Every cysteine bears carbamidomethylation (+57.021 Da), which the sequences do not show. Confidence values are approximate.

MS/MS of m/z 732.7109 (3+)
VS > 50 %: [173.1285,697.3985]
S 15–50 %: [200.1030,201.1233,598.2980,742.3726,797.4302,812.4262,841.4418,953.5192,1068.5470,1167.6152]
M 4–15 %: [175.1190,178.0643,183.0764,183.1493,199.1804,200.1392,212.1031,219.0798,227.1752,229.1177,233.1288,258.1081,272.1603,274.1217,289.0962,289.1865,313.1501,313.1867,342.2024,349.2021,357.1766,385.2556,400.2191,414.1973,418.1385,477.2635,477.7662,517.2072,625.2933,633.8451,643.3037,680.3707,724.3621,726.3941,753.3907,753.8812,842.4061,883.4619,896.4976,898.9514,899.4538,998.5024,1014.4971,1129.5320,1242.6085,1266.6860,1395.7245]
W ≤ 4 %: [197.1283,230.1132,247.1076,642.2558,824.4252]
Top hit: SLAQLCQEVVDGVAKPYYR (prob. 99%)
Formula: C97H154N26O30S
Precursor error: +2.9 ppm
Bond coverage: 14 of 18
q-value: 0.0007
Observed mass: 2195.111 Da
Residues the ladder does not order: S1-L2, C6-Q7, P16-Y18
Labelled peaks: 173.1285 a2; 598.2980 y4; 201.1233 b2; 1167.6152 y10; 1068.5470 y9; 953.5192 y8; 797.4302 y6; 200.1030 internal AQ; 418.1385 internal CQE; 175.1190 y1; 726.3941 y5; 842.4061 y14^2; 899.4538 y15^2 13C; 289.0962 internal CQ; 1266.6860 y11; 272.1603 b3; 1395.7245 y12; 517.2072 internal CQEV; 229.1177 internal EV; 898.9514 y15^2; 258.1081 internal QE; 313.1867 internal LAQ; 400.2191 b4; 357.1766 internal QEV; 200.1392 internal AK; 633.8451 y11^2; 998.5024 y17^2; 274.1217 internal LC; 896.4976 y7; 753.3907 y13-H2O^2; 477.7662 y8^2 13C; 477.2635 y8^2; 753.8812 y13-NH3^2; 230.1132 internal QE-CO

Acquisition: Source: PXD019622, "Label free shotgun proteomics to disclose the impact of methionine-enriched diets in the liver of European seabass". Source species: Dicentrarchus labrax. Experimental condition: material: liver; time: 85 days of feeding. The digesting enzyme was trypsin. Source instrument: Q Exactive.